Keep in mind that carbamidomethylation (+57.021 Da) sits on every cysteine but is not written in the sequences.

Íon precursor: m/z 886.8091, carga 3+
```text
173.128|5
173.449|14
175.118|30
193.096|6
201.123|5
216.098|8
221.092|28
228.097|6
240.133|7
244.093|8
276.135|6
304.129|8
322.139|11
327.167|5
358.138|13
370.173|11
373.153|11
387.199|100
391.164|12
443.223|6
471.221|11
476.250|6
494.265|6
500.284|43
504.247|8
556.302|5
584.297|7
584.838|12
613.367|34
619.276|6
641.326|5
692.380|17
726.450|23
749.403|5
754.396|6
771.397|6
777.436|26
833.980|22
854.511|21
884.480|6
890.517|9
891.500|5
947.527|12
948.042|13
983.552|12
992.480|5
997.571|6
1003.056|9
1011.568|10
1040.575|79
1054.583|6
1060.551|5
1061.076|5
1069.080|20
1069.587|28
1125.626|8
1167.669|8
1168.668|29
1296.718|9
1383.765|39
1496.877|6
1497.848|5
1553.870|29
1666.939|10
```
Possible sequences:
1. YGTSLDQNLLGISQKGEQIIIPDR 0.99
PTMs: none | Molecular formula: C116H192N32O39 | Explained intensity: 83% | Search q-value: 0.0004 | From protein: SH3b domain-containing protein (HMPREF0397_0745, D5RC10) | Position in protein: 182-205 | Taxon: Fusobacterium nucleatum | Residues whose order the peaks leave open: Y1-G2, G11-I12, P22-D23
What each peak is: 173.128 internal SL-CO; 175.118 y1+; 193.096 a2+; 201.123 internal SL; 216.098 internal SQ; 221.092 b2+; 244.093 internal DQ; 304.129 b3-H2O+; 322.139 b3+; 358.138 internal DQN; 370.173 y3-NH3+; 387.199 y3+; 391.164 b4-H2O+; 443.223 internal QKGE; 471.221 internal LDQN; 500.284 y4+; 504.247 b5-H2O+; 584.838 y10++; 613.367 y5+; 619.276 b6-H2O+; 692.380 y12++; 726.450 y6+; 777.436 y14++; 833.980 y15++; 854.511 y7+; 890.517 y16++; 947.527 y17++; 983.552 y8+; 992.480 b9+; 1003.056 y18-NH3++; 1011.568 y18++; 1040.575 y9+; 1069.080 y19++; 1069.587 y19++ iso1; 1125.626 y20++; 1168.668 y10+; 1296.718 y11+; 1383.765 y12+; 1553.870 y14+; 1666.939 y15+

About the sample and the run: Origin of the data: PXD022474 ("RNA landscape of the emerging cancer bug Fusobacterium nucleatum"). Organism(s): Fusobacterium nucleatum subsp. nucleatum ATCC 23726. The sample: strain: ATCC 23726. Proteolytic enzyme: trypsin. MS instrument: Orbitrap Fusion | fragmentation: HCD.